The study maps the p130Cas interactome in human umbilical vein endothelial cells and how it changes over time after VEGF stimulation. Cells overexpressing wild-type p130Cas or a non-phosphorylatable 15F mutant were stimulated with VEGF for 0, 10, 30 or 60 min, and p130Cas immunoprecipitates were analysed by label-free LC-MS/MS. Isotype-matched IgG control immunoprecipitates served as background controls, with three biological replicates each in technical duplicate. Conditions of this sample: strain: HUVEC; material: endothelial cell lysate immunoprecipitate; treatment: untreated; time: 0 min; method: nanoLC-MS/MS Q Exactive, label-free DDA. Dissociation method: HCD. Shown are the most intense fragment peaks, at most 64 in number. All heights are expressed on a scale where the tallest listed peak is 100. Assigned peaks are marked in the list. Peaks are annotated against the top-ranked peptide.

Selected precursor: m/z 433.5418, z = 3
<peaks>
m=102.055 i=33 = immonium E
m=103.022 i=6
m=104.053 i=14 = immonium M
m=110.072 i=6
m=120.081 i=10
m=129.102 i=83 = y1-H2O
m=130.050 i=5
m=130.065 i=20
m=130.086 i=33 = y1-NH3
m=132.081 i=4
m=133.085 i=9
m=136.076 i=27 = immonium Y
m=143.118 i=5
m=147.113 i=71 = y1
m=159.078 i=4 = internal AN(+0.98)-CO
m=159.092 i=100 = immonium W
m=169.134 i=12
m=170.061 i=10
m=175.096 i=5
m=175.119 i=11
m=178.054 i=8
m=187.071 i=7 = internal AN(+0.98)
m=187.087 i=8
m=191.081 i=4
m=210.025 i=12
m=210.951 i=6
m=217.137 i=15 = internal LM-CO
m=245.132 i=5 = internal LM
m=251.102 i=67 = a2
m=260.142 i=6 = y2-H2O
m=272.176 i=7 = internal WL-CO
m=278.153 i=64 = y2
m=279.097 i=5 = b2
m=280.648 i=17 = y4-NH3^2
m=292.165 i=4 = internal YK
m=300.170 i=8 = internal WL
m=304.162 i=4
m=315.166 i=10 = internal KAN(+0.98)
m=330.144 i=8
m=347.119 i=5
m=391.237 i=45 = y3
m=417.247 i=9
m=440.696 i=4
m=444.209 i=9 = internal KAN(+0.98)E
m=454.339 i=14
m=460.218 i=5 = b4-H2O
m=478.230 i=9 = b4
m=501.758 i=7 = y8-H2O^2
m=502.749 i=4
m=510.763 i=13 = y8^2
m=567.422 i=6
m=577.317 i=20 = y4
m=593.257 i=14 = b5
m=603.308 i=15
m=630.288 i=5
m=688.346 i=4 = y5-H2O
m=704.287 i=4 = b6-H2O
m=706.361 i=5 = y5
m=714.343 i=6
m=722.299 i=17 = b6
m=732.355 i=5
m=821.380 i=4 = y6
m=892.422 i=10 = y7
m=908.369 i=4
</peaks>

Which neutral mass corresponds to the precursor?
The calculation (m/z − 1.00728) × 3 returns 1297.604 Da.

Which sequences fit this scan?
DYKAN(+0.98)EWLMK
Conf.: near certain
Other contenders: nothing close

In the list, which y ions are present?
y1, y2, y3, y4, y5, y6, y7 and y8.

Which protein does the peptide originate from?
Myosin-14 (MYH14, Q7Z406), residues 604 to 613.

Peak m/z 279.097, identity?
Peak m/z 279.097 -> b2: the first 2 residues (DY), charge 1+.